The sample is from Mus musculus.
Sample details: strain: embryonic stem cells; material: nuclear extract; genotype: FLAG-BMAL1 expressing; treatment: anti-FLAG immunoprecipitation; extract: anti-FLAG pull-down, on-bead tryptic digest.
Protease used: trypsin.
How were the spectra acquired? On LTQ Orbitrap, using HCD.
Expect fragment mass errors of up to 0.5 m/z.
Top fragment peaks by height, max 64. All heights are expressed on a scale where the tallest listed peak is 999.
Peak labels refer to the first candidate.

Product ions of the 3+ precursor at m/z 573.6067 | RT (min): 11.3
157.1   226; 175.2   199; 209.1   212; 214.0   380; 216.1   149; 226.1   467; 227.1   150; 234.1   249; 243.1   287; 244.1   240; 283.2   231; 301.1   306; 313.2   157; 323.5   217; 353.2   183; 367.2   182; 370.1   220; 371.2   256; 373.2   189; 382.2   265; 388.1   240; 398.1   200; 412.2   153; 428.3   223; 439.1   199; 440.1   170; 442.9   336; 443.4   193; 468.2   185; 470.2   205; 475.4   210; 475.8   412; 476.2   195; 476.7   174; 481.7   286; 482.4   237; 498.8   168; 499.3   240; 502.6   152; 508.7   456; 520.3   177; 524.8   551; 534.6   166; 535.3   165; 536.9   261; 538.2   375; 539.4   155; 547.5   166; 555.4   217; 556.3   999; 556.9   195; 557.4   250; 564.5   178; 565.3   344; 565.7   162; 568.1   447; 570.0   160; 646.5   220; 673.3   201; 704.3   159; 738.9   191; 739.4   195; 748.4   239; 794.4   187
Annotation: 234.1: y2+ +SK, 371.2: y3+ +H, 499.3: y4+ +Q, 646.5: y5+ +F, 538.2: y9++, 738.9: y13++, 243.1: b2+ +NQ
Assignment: NQTGDKNSEVFQHSK (prob. 0.98)
Formula: C71H111N23O27; Calculated mass: 1717.8020 Da; Error: -2.2 ppm; Matched intensity: 12%; Backbone bonds with an ion: 6 of 14; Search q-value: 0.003; Measured neutral mass: 1717.798 Da